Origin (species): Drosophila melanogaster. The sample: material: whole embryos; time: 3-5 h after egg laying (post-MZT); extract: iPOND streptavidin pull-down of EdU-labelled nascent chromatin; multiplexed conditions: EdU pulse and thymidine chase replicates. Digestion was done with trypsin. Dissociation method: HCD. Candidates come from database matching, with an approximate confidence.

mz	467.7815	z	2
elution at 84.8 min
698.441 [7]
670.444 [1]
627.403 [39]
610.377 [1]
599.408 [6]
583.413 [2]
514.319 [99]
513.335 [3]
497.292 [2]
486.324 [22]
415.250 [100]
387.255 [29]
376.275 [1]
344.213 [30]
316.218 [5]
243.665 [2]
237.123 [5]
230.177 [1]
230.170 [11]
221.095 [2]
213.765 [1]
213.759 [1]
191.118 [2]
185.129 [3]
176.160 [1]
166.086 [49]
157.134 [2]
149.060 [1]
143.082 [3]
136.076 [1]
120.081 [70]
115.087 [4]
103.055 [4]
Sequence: [+229.1629]-NAVLAAF
Match probability: 0.99
PTMs: a TMT 6/10/11-plex tag on the N-terminus | Chemical formula: C41[13C]4H72N9[15N]O11 | Calculated mass: 933.5487 Da | Matched intensity: 95% | Cleavages seen: 6 of 6 | Species: Drosophila melanogaster | Neutral mass: 933.548 Da | Termini: one end was not made by the enzyme | Stretches of unproven order: none
Peak annotations: 166.086 -> y1; 237.123 -> y2; 344.213 -> b1; 415.250 -> b2; 514.319 -> b3; 627.403 -> b4; 698.441 -> b5; 497.292 -> b3-NH3; 610.377 -> b4-NH3; 316.218 -> a1; 387.255 -> a2; 486.324 -> a3; 599.408 -> a4; 670.444 -> a5; 115.087 -> AA-CO internal; 143.082 -> AA internal; 157.134 -> LA-CO internal; 185.129 -> LA internal; 120.081 -> F immonium; 230.170 -> cleaved tag